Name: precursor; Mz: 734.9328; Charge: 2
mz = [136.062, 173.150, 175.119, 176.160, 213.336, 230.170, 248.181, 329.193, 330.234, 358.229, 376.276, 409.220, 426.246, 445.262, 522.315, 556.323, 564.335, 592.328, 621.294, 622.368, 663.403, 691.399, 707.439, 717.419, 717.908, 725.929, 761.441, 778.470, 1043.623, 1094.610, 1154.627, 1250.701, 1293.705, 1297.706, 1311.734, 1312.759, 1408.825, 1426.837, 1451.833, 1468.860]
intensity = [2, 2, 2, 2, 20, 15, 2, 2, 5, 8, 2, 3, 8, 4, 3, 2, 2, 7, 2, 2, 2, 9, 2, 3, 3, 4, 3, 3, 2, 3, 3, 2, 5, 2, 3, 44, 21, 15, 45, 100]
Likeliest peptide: [TMT6plex]-QSFVPVRPGPR
Reliability: very high
Next best: none
Molecular formula: C64[13C]4H110N19[15N]O16
Theoretical neutral mass: 1467.8513 Da
Error: -0.2 ppm
Explained intensity: 51%
Protein: Protein-glutamine gamma-glutamyltransferase K (TGM1, P22735)
Position in protein: 754-764
Organism: Homo sapiens
Stretches of unproven order: P5-R7, G9-P10
Fragment assignments: {"y1+": 175.12, "y3+": 329.19, "y4+": 426.25, "y7+": 778.47, "y10++": 556.32, "b1+": 358.23, "b2+": 445.26, "b3+": 592.33, "b4+": 691.40, "b7+": 1043.62, "b7++": 522.32, "y4-NH3+": 409.22, "y7-NH3+": 761.44, "y10-NH3+": 1094.61, "a1+": 330.23, "a3+": 564.34, "a4+": 663.40, "precursor-H2O++": 725.93, "precursor+": 1468.86, "cleaved tag": 230.17}

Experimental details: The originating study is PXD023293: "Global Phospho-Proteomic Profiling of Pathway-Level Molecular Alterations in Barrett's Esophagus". This sample is of Homo sapiens origin. Conditions of this sample: material: esophageal biopsy; multiplexed: Barrett's esophagus, paired adjacent normal and non-Barrett's control biopsies. The sample was digested using trypsin. Measurements were performed with Q Exactive HF-X as the instrument. Fragment peaks have been charge-reduced to 1+ wherever their charge could be determined.